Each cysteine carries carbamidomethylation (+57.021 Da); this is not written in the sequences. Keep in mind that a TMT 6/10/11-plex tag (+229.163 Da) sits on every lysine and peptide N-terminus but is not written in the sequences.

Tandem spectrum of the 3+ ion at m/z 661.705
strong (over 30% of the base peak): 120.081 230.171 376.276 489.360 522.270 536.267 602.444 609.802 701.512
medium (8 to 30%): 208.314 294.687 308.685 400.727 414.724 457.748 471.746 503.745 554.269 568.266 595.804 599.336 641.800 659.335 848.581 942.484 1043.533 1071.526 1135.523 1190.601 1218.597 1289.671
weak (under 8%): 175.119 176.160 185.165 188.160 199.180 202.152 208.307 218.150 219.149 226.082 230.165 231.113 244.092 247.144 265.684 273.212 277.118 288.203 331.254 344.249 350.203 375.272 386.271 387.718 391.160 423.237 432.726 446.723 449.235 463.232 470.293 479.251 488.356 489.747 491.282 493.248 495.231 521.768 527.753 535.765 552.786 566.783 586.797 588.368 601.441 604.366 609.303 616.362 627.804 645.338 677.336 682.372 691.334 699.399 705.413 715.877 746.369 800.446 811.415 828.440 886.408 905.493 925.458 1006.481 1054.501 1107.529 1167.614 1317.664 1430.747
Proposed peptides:
- RTEM[+15.9949]ENEFVLIK, 99%
Cleavages seen: 9 of 11 | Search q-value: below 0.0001 | Species: Homo sapiens | Residues the ladder does not order: T2-E3, M4-E5
Peak labels:
376.276 → y1+
489.360 → y2+
602.444 → y3+
120.081 → immonium F
701.512 → y4+
230.171 → intact tag
1071.526 → b7-CH4SO+
568.266 → b7++
641.800 → b8++
599.336 → b3-NH3+
503.745 → b6++
848.581 → y5+
1218.597 → b8-CH4SO+
942.484 → b6-CH4SO+
1135.523 → b7+
308.685 → b3++
219.149 → int. FV-CO
828.440 → b5-CH4SO+
616.362 → b3+
1317.664 → b9-CH4SO+
244.092 → int. EN
226.082 → int. EN-H2O
247.144 → int. FV
495.231 → b6-NH3++
386.271 → b1+
391.160 → int. NEF
277.118 → int. EF
446.723 → b5++
691.334 → b9++
588.368 → a3+
1107.529 → a7+
1006.481 → b6+
699.399 → b4-CH4SO+
1430.747 → b10-CH4SO+
470.293 → b2-NH3+
746.369 → b4-NH3+

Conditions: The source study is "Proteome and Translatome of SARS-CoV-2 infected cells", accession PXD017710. The sample was taken from Homo sapiens. Sample conditions: run type: fraction series; material: cells; fraction: 4. Proteins were cut into peptides with trypsin. Instrument = Q Exactive HF; fragmentation = HCD.